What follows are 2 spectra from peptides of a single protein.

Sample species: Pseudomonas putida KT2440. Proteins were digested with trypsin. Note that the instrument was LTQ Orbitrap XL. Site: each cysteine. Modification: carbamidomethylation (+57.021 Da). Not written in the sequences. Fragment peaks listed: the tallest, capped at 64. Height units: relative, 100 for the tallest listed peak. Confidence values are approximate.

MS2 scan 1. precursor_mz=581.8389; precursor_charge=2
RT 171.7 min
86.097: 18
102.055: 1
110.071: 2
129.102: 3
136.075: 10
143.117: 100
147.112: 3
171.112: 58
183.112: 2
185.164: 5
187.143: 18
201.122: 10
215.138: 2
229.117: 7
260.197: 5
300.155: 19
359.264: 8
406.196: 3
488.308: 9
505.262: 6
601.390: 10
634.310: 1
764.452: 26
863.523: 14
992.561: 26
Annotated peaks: y1 = 147.112; y2 = 260.197; y3 = 359.264; y4 = 488.308; y5 = 601.390; y6 = 764.452; y7 = 863.523; y8 = 992.561; b2 = 171.112; b3 = 300.155; y1-18 = 129.102; a2 = 143.117; int VE-28 = 201.122; int VE = 229.117; int YLE = 406.196; int EVYL = 505.262; imm. L/I = 86.097; imm. E = 102.055; imm. Y = 136.075
Candidate sequences:
* AVEVYLEVLK (confident, 99%)

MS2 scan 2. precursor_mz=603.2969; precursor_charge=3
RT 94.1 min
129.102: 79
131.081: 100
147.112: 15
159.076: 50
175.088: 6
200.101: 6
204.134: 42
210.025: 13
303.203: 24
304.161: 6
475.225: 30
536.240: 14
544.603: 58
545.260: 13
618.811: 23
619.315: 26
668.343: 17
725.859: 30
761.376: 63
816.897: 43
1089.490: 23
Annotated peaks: y1 = 147.112; y2 = 204.134; y3 = 303.203; y11(2+) = 618.811; y12(2+) = 668.343; y13(2+) = 725.859; y14(2+) = 761.376; b2 = 159.076; y1-18 = 129.102; y15-17(2+) = 816.897; a2 = 131.081; int AQ = 200.101; y11(2+)+i = 619.315
Candidate sequences:
* SAQADVNAAEKQYEVGK (confident, 99%)

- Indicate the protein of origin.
  Agglutination protein (tolC, Q88EE6).

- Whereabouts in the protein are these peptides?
  AVEVYLEVLK (139-148), SAQADVNAAEKQYEVGK (253-269).

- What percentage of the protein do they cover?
  27 out of 452 residues (6%).